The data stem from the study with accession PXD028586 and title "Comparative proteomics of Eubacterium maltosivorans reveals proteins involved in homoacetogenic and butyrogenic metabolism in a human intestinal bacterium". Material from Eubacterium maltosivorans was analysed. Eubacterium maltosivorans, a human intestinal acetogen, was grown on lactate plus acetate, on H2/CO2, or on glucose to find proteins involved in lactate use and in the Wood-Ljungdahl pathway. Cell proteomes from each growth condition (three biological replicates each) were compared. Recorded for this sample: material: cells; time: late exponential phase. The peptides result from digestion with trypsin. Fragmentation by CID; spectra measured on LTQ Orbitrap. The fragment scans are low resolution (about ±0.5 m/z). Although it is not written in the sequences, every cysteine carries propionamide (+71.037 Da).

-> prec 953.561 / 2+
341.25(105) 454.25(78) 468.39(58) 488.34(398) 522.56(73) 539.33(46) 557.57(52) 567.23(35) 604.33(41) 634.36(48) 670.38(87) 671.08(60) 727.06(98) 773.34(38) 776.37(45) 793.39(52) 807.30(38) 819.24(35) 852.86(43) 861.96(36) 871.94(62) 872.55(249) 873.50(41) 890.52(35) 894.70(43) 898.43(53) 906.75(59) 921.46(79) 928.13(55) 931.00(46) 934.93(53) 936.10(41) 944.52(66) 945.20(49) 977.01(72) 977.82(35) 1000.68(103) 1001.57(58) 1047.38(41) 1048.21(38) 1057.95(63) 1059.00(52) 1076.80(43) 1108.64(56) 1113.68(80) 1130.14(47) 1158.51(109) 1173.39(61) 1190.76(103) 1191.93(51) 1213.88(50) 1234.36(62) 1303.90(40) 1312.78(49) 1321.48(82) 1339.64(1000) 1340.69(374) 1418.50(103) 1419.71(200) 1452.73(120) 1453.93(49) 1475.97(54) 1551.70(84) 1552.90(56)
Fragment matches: {"y5": 488.34, "y9": 872.55, "y10 +K": 1000.68, "y11 +L": 1113.68, "y13 +PE": 1339.64, "y13 2+": 670.38, "y14 +I": 1452.73, "y14 2+": 727.06, "y15 +V": 1551.70, "b5": 454.25, "b6 +I": 567.23, "b8 +PE": 793.39, "b12": 1190.76, "b13 +L": 1303.90, "b15 +DG": 1475.97, "a6": 539.33, "prec-H2O 2+": 944.52, "y9 iso1": 873.50, "y10 iso1": 1001.57, "b12 iso1": 1191.93, "y13 iso1": 1340.69, "y14 iso1": 1453.93}
Candidate sequences:
* AIGLVIPELKGVLDGGAQR [secure]
Elemental formula: C85H148N24O25
Monoisotopic mass: 1905.1047 Da
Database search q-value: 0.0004
Neutral mass: 1905.107 Da
Order not fixed by the main ion series: A1-L4, P7-E8, G11-V12, G16-R19